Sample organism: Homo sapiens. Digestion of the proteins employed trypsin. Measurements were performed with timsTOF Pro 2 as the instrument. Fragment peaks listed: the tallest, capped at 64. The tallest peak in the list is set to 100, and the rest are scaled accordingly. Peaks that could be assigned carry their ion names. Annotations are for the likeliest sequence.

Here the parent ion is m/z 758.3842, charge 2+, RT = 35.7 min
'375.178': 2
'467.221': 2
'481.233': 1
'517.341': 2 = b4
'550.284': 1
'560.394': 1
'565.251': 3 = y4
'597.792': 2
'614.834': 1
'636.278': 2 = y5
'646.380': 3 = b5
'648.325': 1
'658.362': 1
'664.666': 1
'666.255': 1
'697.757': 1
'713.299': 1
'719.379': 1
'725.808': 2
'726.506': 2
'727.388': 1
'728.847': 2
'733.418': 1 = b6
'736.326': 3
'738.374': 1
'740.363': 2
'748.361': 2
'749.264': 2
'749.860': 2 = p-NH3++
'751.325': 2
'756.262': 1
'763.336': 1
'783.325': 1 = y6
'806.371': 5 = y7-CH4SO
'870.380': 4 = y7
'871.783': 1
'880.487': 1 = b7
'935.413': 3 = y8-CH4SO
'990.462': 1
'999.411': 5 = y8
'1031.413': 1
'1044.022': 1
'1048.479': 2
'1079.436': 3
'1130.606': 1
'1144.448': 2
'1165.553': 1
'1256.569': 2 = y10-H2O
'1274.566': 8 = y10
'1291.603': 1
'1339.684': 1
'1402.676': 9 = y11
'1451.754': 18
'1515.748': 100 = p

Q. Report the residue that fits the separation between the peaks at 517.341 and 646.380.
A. A gap of 129.039 fits glutamate (E), residue mass 129.043.

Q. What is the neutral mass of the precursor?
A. 1514.754 Da, where the mass equals 2 times (m/z − 1.00728).

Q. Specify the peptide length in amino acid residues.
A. 12 residues long.

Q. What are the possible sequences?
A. IKFKESFAEM[+15.9949]NR
Posterior probability: 0.99

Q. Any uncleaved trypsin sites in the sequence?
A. Count: 2. Location: after K2 and K4.